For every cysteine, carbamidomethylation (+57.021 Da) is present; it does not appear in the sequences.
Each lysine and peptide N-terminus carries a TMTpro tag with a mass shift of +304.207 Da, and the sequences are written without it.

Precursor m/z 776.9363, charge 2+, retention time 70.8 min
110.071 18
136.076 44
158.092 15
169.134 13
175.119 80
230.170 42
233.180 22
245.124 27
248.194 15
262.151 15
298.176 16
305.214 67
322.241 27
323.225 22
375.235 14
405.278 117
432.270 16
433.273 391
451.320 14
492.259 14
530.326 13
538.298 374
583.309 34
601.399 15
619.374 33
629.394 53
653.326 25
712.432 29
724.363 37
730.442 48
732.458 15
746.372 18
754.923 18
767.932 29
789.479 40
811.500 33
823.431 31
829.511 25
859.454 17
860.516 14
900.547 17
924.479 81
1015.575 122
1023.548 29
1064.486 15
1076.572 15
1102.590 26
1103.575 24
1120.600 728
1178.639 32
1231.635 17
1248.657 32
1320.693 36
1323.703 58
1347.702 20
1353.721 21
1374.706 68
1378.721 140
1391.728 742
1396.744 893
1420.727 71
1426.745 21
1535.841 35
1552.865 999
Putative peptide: QPVTVADYISR
Match confidence: 0.99
Also possible: none
Mass error: -0.1 ppm | Cleavages seen: 10 of 10 | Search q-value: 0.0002 | Neutral mass: 1551.858 Da | Residues whose order the peaks leave open: none
Fragment ions: precursor = 1552.865 | y_10 = 1120.600 | b_1 = 433.273 | y_4 = 538.298 | b_7 = 1015.575 | a_1 = 405.278 | y_8 = 924.479 | y_1 = 175.119 | whole tag = 305.214 | b_3 = 629.394 | b_4 = 730.442 | immonium Y = 136.076 | y_6 = 724.363 | internal PVTVAD = 583.309 | b_5-H2O = 811.500 | b_8 = 1178.639 | y_7 = 823.431 | b_4-H2O = 712.432 | precursor-H2O^2+ = 767.932 | y_9 = 1023.548 | y_2-NH3 = 245.124 | y_10-H2O = 1102.590 | b_5 = 829.511 | y_5 = 653.326 | y_10-NH3 = 1103.575 | b_6 = 900.547 | internal PVT = 298.176 | a_3 = 601.399 | y_1-NH3 = 158.092 | y_2 = 262.151 | y_3 = 375.235 | b_2 = 530.326
Probable second peptide in the scan: SGLGLGAASGSTSGSGPADSVMR, 3+, precursor 776.06. Ions: y_4 = 492.259 | b_4 = 619.374 | b_5 = 732.458 | b_6 = 789.479 | b_7 = 860.516

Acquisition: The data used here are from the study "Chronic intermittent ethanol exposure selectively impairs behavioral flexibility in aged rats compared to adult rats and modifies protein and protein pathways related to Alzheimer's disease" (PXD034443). The analysed material came from Rattus norvegicus. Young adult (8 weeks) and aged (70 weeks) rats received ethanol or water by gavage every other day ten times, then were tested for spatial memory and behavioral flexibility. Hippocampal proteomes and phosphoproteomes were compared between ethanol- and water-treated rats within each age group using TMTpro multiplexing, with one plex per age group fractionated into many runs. Sample details: material: hippocampus; time: young adult (8 weeks old at start); tmt mix: ethanol gavage and water gavage rats; fraction: 2. Cleavage enzyme: trypsin. What were the spectra measured on? Q Exactive HF.